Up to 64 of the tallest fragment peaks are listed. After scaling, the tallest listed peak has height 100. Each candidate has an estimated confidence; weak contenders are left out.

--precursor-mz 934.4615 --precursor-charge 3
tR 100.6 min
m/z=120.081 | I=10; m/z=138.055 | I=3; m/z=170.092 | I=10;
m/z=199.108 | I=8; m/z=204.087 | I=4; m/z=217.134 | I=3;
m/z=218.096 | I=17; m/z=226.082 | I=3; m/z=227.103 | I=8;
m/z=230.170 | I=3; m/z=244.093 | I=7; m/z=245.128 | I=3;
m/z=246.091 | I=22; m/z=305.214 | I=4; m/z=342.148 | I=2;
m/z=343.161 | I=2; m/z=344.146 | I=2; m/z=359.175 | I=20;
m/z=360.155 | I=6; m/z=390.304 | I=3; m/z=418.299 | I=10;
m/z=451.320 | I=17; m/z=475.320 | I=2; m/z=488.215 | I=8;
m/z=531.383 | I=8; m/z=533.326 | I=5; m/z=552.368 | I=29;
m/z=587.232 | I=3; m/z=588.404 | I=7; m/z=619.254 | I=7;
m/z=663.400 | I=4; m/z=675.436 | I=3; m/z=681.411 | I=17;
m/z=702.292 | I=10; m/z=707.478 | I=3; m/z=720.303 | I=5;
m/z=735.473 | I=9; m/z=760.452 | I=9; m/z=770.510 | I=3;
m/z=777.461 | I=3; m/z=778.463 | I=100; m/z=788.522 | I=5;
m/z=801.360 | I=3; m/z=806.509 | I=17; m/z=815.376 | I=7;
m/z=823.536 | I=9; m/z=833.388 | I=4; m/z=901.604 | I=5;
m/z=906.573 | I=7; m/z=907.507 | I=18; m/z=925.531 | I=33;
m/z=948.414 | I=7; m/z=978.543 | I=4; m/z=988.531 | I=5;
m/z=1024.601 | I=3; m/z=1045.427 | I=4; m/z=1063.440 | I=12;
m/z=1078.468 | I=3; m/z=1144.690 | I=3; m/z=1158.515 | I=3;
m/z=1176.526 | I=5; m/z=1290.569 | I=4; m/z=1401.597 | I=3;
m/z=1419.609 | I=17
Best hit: NMIPFDQMTIDDLNEVFPETK[TMTpro]
Match probability: 90%
Molecular formula: C118[13C]7H194N26[15N]2O40S2; Matched intensity: 60%; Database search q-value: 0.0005; Protein: ATP synthase peripheral stalk subunit d, mitochondrial (Atp5pd, P31399); Residues: 124-144; Neutral mass: 2800.363 Da
Ions assigned: 120.08 is immonium F, 199.11 is PE-CO internal, 217.13 is PF-CO internal, 218.10 is a2, 227.10 is PE internal, 244.09 is DQ internal, 245.13 is PF internal, 246.09 is b2, 305.21 is cleaved tag, 342.15 is b3-NH3, 343.16 is DLN internal, 344.15 is IDD internal, 359.18 is b3, 360.16 is PFD internal, 451.32 is y1, 488.22 is PFDQ internal, 552.37 is y2, 619.25 is PFDQM internal, 663.40 is y3-H2O, 681.41 is y3, 720.30 is PFDQMT internal, 760.45 is y4-H2O, 778.46 is y4, 925.53 is y5, 1024.60 is y6, 1078.47 is b9

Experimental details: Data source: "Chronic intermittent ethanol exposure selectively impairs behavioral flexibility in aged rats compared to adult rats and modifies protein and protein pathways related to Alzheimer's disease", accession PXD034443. Organism: Rattus norvegicus. The protease here was trypsin. The spectra were recorded on Q Exactive HF.